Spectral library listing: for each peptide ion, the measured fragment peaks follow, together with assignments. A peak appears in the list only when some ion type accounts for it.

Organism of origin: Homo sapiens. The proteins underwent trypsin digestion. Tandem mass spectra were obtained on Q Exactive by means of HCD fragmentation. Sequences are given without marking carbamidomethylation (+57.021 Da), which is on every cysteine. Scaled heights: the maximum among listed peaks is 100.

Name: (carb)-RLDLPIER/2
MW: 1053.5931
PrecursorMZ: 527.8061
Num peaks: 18
183.149 11 internal LP-CO
200.114 14 b1+
211.144 10 internal LP
287.135 7 y2-NH3+
411.198 41 b3-NH3+
428.224 46 b3+
497.275 15 y4-NH3+
514.298 52 y4+
519.292 100 p-NH3++
524.285 16 b4-NH3+
541.310 42 b4+
627.384 70 y5+
638.359 7 b5+
723.454 8 a6+
742.411 21 y6+
751.447 10 b6+
855.498 16 y7+
880.504 9 b7+
Conf.: high